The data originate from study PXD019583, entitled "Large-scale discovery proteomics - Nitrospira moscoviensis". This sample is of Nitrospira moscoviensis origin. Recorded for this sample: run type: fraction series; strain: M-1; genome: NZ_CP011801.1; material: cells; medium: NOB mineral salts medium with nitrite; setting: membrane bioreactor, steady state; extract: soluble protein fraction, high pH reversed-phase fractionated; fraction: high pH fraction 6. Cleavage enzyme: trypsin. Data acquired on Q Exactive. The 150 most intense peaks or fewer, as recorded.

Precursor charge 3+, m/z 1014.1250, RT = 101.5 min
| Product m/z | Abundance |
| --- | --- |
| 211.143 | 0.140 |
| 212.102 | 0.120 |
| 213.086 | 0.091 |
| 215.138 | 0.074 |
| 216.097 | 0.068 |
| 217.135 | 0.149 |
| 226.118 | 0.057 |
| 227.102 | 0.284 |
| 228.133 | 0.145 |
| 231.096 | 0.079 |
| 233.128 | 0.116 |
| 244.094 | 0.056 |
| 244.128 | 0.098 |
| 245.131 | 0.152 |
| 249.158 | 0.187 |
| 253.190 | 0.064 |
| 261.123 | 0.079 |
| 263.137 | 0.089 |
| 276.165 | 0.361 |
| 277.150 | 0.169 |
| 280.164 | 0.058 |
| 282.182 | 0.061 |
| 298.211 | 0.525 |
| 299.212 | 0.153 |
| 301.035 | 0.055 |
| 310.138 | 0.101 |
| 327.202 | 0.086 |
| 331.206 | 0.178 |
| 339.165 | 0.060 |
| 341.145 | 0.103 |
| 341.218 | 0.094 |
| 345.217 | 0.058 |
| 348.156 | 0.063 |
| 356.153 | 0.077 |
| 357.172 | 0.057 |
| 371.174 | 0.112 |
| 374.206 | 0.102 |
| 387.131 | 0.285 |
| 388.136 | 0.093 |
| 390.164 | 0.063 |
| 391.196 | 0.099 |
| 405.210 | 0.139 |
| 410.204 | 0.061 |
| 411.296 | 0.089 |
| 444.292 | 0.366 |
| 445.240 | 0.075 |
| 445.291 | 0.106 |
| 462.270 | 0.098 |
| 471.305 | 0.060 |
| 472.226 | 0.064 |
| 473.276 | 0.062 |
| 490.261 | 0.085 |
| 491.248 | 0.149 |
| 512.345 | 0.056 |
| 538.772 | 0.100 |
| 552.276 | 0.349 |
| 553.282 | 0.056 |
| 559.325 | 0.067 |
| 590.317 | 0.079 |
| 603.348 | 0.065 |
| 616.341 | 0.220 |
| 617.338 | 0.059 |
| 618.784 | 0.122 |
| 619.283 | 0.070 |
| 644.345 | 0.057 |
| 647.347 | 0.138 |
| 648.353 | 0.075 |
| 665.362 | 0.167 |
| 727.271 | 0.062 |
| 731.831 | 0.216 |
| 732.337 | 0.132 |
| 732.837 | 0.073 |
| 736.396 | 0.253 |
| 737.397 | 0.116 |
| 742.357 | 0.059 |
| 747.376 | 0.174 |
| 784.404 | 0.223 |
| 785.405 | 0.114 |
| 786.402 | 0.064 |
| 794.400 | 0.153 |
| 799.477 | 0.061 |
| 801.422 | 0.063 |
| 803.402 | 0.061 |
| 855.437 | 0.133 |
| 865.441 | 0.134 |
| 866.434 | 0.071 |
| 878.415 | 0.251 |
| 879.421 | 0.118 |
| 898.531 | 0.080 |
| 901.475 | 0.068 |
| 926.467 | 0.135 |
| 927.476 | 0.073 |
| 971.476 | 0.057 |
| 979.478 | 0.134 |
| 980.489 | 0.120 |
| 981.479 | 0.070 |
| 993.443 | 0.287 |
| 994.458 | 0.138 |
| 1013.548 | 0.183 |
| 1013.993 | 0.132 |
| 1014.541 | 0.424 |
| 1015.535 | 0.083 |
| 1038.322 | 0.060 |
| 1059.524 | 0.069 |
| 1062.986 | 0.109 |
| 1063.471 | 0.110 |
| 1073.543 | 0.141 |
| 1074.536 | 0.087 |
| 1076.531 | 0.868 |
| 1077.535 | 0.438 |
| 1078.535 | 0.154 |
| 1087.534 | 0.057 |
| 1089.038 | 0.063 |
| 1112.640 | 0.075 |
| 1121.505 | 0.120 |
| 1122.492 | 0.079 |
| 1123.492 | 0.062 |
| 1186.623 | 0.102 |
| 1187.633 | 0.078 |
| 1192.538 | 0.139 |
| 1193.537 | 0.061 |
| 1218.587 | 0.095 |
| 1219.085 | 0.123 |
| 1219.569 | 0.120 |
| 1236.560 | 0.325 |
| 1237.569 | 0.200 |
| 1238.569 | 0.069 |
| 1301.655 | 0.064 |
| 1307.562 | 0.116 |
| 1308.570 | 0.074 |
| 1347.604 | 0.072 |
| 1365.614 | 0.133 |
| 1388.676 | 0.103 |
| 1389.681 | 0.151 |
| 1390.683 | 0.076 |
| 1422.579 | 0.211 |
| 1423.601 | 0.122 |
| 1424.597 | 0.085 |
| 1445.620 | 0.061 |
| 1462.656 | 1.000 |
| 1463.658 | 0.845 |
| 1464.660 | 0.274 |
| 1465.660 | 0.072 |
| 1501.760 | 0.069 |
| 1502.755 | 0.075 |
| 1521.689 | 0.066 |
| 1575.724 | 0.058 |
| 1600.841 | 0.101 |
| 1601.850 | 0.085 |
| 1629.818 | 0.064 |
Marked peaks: y_3 = 331.21, y_4 = 444.29, y_5 = 559.33, y_5^2+ = 280.16, y_6 = 616.34, y_7 = 747.38, y_8 = 878.42, y_9 = 993.44, y_10 = 1121.51, y_11 = 1192.54, y_12 = 1307.56, y_13 = 1422.58, b_2 = 245.13, a_2 = 217.14, y_4 isotope = 445.29, y_8 isotope = 879.42, y_11 isotope = 1193.54, y_12 isotope = 1308.57
First choice: IMTSPIC[+57.0215]TIEGSQTVDDAQDMMGDLGVR
Assignment confidence: very likely
Chemical formula: C123H206N34O47S4
Precursor mass error: -4.1 ppm
Matched intensity: 14%
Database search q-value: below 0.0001
Source protein: CBS domain-containing protein (NITMOv2_1735, A0A0K2GB32)
Position in protein: 73-100
Neutral mass: 3039.353 Da